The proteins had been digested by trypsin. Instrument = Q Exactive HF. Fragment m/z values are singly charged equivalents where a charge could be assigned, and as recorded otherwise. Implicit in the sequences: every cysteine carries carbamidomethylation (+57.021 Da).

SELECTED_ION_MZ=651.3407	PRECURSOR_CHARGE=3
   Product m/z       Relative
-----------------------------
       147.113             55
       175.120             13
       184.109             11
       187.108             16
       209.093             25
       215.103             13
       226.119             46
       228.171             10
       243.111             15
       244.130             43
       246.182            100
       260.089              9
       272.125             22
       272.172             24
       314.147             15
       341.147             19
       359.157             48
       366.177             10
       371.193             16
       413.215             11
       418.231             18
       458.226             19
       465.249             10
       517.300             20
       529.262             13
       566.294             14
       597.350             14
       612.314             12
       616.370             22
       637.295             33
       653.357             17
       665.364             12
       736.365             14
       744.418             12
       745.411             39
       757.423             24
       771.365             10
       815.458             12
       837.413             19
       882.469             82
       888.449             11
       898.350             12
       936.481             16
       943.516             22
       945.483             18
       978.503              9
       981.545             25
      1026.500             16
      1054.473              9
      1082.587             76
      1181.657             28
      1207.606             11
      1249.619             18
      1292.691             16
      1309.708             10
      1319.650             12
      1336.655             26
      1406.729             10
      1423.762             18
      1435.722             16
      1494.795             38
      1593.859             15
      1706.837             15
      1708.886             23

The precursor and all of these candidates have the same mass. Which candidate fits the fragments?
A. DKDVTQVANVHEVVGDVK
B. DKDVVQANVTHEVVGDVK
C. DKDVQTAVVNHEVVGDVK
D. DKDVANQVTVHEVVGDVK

Result: D, DKDVANQVTVHEVVGDVK.

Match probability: 99%
Ions assigned: y1 +K = 147.11, y2 +V = 246.18, y4 +GD = 418.23, y5 +V = 517.30, y6 +V = 616.37, y7 +E = 745.41, y8 +H = 882.47, y9 +V = 981.55, y10 +T = 1082.59, y11 +V = 1181.66, y12 +Q = 1309.71, y13 +N = 1423.76, y14 +A = 1494.80, y15 +V = 1593.86, y16 +D = 1708.89, b2 +DK = 244.13, b3 +D = 359.16, b4 +V = 458.23, b5 +A = 529.26, b7 +NQ = 771.37, b11 = 1207.61, b12 +E = 1336.66, b13 +V = 1435.72, b16 +VGD = 1706.84, y2-H2O = 228.17, y12-NH3 = 1292.69, y13-NH3 = 1406.73, b2-H2O = 226.12, b3-H2O = 341.15, int DV-CO = 187.11, int DV = 215.10, int NQ = 243.11, int VGD = 272.13, int ANQ = 314.15, int VHE = 366.18, int VVGD = 371.19, int VANQ = 413.22, int VHEV = 465.25